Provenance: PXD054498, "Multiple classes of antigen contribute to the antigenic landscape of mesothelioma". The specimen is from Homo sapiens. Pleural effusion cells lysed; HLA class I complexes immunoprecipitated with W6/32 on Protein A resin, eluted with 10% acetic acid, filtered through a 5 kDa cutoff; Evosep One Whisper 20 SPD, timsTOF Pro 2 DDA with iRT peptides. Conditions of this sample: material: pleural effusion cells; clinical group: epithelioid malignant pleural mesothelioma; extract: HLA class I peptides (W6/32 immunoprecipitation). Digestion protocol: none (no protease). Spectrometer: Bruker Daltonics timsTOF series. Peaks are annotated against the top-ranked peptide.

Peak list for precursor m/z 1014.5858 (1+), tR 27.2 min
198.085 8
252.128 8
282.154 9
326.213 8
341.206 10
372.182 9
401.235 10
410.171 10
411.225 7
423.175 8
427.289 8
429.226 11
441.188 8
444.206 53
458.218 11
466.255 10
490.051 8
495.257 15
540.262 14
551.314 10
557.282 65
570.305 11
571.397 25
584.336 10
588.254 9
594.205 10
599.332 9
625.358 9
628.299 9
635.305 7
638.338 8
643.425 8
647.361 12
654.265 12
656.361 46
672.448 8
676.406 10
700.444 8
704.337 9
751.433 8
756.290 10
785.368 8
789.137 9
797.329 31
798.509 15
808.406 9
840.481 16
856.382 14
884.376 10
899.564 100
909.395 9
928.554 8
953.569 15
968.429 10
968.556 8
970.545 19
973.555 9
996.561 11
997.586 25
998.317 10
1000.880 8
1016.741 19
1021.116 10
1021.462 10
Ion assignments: 444.206 b4, 540.262 b5-NH3, 557.282 b5, 571.397 y5, 638.338 b6-H2O, 656.361 b6, 751.433 b7-H2O, 798.509 y7, 840.481 b8, 899.564 y8, 996.561 parent-H2O
Peptide call: DTVQLVIAR
Probability correct: 99%
Modifications: none
Formula: C44H79N13O14
Theoretical neutral mass: 1013.5869 Da
Bond coverage: 6 of 8
Protein: Multiple PDZ domain protein (MPDZ, O75970)
Measured neutral mass: 1013.579 Da
Order not shown by the fragments: V3-Q4, I7-A8